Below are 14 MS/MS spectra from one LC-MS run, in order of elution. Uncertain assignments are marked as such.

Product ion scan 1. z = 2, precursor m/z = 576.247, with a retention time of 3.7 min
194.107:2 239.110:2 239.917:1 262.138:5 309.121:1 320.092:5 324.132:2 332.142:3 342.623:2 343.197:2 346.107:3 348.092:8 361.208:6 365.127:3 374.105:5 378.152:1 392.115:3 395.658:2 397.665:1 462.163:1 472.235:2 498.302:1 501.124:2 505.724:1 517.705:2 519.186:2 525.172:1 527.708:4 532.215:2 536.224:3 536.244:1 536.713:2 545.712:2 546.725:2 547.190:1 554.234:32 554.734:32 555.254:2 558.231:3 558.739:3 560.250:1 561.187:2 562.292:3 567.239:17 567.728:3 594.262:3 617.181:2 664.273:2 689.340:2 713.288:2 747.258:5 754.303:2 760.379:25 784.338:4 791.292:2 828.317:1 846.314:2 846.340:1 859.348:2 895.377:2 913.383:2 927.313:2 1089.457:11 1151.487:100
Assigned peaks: 239.110 b2; 262.138 y2; 343.197 y3-H2O; 361.208 y3; 374.105 b3-H2O; 392.115 b3; 472.235 y4-H2O; 567.239 parent-H2O^2; 567.728 parent-NH3^2; 689.340 y6; 760.379 y7; 791.292 b7; 895.377 y8-H2O; 913.383 y8; 1151.487 parent
Peptide candidates: {"THEAQAEVDK plus an aluminium ion in place of three protons (+23.958 Da), site not determined": "highly likely"}

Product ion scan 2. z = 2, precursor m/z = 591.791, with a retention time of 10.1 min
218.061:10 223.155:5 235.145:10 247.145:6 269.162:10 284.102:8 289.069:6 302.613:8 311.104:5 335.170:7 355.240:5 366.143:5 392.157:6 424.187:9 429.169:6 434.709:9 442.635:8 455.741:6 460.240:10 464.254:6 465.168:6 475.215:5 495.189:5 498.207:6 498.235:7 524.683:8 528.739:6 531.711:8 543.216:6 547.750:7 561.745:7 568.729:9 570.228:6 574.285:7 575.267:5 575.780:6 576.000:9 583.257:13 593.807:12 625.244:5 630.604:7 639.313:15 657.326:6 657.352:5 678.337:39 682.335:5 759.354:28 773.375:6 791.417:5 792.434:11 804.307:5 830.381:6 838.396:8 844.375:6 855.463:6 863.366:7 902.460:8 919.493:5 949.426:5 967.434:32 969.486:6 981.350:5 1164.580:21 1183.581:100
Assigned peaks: 475.215 y8-H2O^2; 838.396 y7; 949.426 y8-H2O; 967.434 y8
Peptide candidates: {"TLEEAYQAEK as its M+1 isotope": "about even"}

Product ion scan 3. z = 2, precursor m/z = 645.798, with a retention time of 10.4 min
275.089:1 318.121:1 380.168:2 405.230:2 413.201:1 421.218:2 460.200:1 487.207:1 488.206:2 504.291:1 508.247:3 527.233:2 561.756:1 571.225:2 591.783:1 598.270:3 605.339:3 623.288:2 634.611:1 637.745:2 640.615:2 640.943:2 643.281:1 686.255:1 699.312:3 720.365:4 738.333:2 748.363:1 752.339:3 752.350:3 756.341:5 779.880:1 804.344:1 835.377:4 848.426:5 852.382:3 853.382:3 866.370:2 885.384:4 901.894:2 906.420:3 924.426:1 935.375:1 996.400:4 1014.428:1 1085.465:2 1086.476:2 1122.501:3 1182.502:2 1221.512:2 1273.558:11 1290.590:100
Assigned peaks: 405.230 y3; 504.291 y4; 561.756 y9^2; 571.225 b5; 605.339 y5; 686.255 b6; 720.365 y6; 848.426 y7; 1122.501 y9; 1290.590 parent
Peptide candidates: {"PANC[Carbamidomethyl]QDTVVMR": "highly likely"}
Modifications: carbamidomethylation on C4 | Monoisotopic mass: 1289.5856 Da | Explained intensity: 56% | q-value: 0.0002

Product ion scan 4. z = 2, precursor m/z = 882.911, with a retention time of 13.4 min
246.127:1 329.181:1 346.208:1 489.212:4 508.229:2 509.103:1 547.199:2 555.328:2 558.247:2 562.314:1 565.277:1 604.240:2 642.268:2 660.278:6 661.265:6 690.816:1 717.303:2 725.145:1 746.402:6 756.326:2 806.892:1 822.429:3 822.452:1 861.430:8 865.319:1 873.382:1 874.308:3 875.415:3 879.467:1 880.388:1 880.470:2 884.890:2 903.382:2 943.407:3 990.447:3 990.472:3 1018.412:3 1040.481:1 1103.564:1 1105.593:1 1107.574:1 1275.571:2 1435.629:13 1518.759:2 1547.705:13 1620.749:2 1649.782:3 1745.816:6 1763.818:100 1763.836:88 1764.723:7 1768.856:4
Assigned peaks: 329.181 b3; 489.212 b4; 562.314 y6; 604.240 b5; 661.265 b6; 746.402 y8; 756.326 b7-H2O; 861.430 y9; 903.382 b8; 990.472 y10; 1018.412 b9; 1103.564 y11; 1435.629 y14; 1649.782 y16; 1763.818 parent
Peptide candidates: {"NTLC[Carbamidomethyl]N[Deamidated]GIEDPSSAVSAK as its M+1 isotope": "highly likely"}
Modifications: carbamidomethylation on C4 and deamidation on N5 | Monoisotopic mass: 1762.8043 Da | Explained intensity: 47%

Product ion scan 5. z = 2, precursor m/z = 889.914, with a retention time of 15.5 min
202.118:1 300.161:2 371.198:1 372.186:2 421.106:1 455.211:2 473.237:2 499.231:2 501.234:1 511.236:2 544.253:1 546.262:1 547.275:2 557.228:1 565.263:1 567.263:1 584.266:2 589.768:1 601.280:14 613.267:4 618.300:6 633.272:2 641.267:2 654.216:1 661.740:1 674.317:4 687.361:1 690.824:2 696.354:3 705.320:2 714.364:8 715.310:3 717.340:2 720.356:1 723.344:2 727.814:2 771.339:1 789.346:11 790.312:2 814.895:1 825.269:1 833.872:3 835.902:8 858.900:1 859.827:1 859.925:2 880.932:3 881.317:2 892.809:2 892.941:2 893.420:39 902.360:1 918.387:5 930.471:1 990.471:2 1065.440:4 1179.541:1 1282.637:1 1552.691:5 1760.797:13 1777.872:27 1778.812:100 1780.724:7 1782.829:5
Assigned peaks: 371.198 b4; 546.262 y5; 589.768 y11^2; 601.280 b6; 674.317 y7; 696.354 b7-H2O; 714.364 b7; 771.339 y8-H2O; 789.346 y8; 918.387 y9; 990.471 b9; 1065.440 y10; 1778.812 parent
Peptide candidates: {"IGEATEIFEN[Deamidated]GAGNEAR": "almost certain"}
Modifications: deamidation on N10 | Monoisotopic mass: 1777.8119 Da | Explained intensity: 46% | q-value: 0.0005

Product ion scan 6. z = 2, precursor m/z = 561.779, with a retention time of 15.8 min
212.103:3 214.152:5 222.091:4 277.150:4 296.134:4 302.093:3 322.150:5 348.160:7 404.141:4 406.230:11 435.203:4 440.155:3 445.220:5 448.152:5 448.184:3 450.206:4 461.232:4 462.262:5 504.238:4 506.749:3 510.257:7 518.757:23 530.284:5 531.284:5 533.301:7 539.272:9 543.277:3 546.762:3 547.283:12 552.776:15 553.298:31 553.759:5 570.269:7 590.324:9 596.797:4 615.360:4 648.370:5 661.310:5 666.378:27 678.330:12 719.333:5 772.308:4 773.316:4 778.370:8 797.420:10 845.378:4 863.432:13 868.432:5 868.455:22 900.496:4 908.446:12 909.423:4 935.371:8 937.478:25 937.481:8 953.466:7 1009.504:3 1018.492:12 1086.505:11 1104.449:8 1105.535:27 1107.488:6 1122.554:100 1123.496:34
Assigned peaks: 212.103 AS[Dehydrated]A internal; 277.150 y5^2; 406.230 y4; 440.155 b5-NH3; 552.776 parent-H2O^2; 553.298 y5; 570.269 b6; 648.370 y6-H2O; 666.378 y6; 797.420 y7; 868.455 y8; 937.481 y9; 1122.554 parent
Peptide candidates: {"NAS[Dehydrated]AMLFTSAK": "highly likely"}
Modifications: dehydration on S3 | Monoisotopic mass: 1121.5539 Da | Explained intensity: 39% | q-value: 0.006

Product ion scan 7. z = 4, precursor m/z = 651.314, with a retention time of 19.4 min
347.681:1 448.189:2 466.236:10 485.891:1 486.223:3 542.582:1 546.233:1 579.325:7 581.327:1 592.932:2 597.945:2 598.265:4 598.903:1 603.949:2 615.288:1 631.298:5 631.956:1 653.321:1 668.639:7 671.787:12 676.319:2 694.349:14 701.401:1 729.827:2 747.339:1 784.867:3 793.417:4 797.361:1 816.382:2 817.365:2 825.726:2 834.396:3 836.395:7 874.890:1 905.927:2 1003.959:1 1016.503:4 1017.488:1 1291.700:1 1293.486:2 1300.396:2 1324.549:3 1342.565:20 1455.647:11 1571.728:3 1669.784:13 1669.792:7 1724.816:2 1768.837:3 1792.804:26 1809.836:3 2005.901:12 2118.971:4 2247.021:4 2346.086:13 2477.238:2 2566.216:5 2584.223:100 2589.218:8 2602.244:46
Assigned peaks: 347.681 y5^2; 466.236 y3; 579.325 y4; 671.787 y12^2; 694.349 y5; 784.867 y14^2; 793.417 y6; 816.382 b7-H2O; 817.365 b7-NH3; 834.396 b7; 1003.959 b19-NH3^2; 1016.503 b9-H2O; 1017.488 b9-NH3; 1324.549 y12-H2O; 1342.565 y12; 1455.647 y13; 1669.784 y15; 1768.837 y16; 1792.804 b17-NH3; 1809.836 b17; 2005.901 b19-H2O; 2118.971 b20-H2O; 2247.021 y20; 2346.086 y21; 2602.244 parent
Peptide candidates: {"QKVEDYAVTILPAGGNDVDLYQR with a calcium ion in place of two protons (+37.947 Da); the site is not settled": "highly likely"}

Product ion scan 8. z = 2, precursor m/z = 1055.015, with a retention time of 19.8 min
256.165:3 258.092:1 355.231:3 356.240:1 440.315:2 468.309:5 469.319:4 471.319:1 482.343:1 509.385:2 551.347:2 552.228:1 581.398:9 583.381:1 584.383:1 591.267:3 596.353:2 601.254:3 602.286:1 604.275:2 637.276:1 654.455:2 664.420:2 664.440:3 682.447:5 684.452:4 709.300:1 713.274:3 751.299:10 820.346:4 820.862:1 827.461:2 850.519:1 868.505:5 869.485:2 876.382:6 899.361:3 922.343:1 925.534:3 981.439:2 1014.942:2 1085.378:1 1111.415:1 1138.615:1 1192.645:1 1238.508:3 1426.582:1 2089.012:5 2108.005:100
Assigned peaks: 256.165 b3; 355.231 b4; 468.309 b5; 581.398 b6; 591.267 y6; 654.455 a7; 664.440 b7-H2O; 682.447 b7; 751.299 y7; 868.505 b9; 876.382 y17^2; 925.534 b10; 1238.508 y12
Peptide candidates: {"VGVVILTGEGPDAFC[Carbamidomethyl]SGGDQK as its M+3 isotope": "highly likely"}
Modifications: carbamidomethylation on C15 | Monoisotopic mass: 2105.0099 Da | Explained intensity: 26% | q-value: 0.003

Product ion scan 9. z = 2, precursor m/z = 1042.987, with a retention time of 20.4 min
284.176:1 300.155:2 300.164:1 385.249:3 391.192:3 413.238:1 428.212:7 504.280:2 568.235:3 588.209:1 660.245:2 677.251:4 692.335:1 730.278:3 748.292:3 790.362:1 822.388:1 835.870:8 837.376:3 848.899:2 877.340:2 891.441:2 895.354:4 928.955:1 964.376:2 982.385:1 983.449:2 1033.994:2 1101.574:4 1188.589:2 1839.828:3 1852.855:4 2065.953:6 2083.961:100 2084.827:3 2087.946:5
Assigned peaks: 391.192 y3; 504.280 y4; 588.209 b6-H2O; 677.251 b7; 692.335 y6; 730.278 b8-H2O; 748.292 b8; 877.340 b9-H2O; 891.441 y8; 895.354 b9; 964.376 b10-H2O; 982.385 b10; 1101.574 y10; 1188.589 y11; 1852.855 y18
Peptide candidates: {"ETGTGC[Carbamidomethyl]AAFSPLAQGMLTDR as its M+2 isotope": "highly likely"}
Modifications: carbamidomethylation on C6 | Monoisotopic mass: 2081.9510 Da | Explained intensity: 20% | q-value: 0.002

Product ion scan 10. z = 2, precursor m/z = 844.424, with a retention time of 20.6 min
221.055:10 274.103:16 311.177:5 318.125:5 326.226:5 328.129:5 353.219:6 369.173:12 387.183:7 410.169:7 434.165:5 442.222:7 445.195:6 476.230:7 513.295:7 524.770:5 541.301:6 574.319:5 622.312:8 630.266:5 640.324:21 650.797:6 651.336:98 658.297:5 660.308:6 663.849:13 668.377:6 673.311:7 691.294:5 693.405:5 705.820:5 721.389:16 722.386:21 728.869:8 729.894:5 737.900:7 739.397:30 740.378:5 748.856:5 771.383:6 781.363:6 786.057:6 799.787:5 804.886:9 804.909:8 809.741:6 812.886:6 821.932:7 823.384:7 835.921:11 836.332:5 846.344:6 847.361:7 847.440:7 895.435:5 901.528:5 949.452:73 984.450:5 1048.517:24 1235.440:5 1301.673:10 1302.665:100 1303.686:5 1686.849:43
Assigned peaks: 274.103 b3; 353.219 PGVV internal; 369.173 b4-H2O; 387.183 b4; 524.770 y11^2; 622.312 b7-H2O; 640.324 b7; 651.336 y14^2; 721.389 b8-H2O; 739.397 b8; 781.363 y8; 835.921 parent-NH3^2; 949.452 y10; 1048.517 y11; 1301.673 y14
Peptide candidates: {"N[Deamidated]GTLPGVVPAMNFGGGAK": "highly likely"}
Modifications: deamidation on N1 | Monoisotopic mass: 1686.8399 Da | Explained intensity: 43% | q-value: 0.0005

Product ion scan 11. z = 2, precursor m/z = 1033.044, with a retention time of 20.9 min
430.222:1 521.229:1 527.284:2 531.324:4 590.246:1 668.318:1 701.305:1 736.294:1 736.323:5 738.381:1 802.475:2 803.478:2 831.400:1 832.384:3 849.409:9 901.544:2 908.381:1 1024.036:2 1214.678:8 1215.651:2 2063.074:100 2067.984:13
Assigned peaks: 521.229 b5; 531.324 y5; 736.323 b7; 802.475 y8; 803.478 y8 iso1; 831.400 b8-H2O; 832.384 b8-NH3; 849.409 b8; 901.544 y9; 1214.678 y12; 2063.074 parent
Peptide candidates: {"YGQATSQLPSEVSALGVSLR as its M+2 isotope": "highly likely"}
Modifications: none | Monoisotopic mass: 2062.0695 Da | Explained intensity: 84% | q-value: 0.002

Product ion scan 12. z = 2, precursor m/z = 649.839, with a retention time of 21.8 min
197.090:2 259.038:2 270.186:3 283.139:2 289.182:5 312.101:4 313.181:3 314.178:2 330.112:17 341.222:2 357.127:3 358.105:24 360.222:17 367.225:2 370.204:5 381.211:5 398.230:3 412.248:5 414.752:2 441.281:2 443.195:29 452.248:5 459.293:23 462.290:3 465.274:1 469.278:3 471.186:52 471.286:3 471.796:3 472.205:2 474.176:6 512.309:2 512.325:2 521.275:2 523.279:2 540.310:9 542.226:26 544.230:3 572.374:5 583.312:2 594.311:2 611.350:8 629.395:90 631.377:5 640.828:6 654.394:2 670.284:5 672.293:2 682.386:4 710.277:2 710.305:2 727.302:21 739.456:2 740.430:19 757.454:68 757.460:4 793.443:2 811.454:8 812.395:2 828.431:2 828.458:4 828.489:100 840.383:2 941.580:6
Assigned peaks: 259.038 b2; 289.182 y3; 330.112 a3; 358.105 b3; 360.222 y4; 370.204 IAQG internal; 414.752 y9^2; 443.195 a4; 459.293 y5; 471.186 b4; 471.286 y10^2; 512.309 y11-NH3^2; 542.226 b5; 572.374 y6; 629.395 y7; 640.828 parent-H2O^2; 670.284 b6; 710.277 b7-NH3; 727.302 b7; 740.430 y8-NH3; 757.454 y8; 811.454 y9-NH3; 812.395 a8; 828.489 y9; 840.383 b8; 941.580 y10
Peptide candidates: {"C[Pyro-carbamidomethyl]DVIAQGIVAAAK": "more likely than not"}

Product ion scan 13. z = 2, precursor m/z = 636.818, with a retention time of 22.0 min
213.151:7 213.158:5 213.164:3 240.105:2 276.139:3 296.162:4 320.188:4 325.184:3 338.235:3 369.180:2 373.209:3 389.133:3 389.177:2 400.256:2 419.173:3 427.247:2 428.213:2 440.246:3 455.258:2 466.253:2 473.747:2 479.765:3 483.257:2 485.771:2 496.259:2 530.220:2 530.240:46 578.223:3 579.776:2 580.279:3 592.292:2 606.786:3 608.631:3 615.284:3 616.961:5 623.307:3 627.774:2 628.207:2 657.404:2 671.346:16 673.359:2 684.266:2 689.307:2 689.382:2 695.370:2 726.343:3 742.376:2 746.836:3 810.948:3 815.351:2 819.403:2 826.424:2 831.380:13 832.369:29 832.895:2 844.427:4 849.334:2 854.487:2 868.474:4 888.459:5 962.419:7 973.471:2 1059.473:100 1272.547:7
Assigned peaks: 213.158 b2; 389.133 PMC[Carbamidomethyl] internal; 530.240 y8^2; 579.776 y9^2; 580.279 y9^2 iso1; 671.346 y5; 831.380 y6; 962.419 y7; 1059.473 y8
Peptide candidates: {"IVPMC[Carbamidomethyl]FFTTR as its M+1 isotope": "almost certain"}
Modifications: carbamidomethylation on C5 | Monoisotopic mass: 1270.6202 Da | Explained intensity: 52% | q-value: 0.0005

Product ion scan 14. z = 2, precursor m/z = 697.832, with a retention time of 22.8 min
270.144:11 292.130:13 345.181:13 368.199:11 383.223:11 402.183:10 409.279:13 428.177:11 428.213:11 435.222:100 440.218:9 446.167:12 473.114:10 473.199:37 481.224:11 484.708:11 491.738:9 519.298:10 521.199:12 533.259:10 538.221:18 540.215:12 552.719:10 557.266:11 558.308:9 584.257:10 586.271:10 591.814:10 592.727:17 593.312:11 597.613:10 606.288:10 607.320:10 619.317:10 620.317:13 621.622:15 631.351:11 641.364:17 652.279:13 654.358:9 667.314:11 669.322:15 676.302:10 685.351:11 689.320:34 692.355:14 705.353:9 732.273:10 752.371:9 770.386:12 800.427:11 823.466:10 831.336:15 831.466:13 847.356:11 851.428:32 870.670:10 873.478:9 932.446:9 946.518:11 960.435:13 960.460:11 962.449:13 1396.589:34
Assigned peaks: 270.144 PTA internal; 435.222 y4; 473.199 b5; 669.322 b7-H2O; 689.320 parent-NH3^2; 847.356 b8; 932.446 a9; 960.435 b9
Peptide candidates: {"TENGATLC[Carbamidomethyl]IPTAF": "about even"}

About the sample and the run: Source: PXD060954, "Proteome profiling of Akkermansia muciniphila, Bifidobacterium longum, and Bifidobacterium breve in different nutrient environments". The sample comes from Akkermansia muciniphila ATCC BAA-835. Sample details: strain: ATCC BAA-835; treatment: monoculture; medium: BHI base medium; material: cell pellet; time: 24 h. Digest: trypsin. Recorded on timsTOF Pro.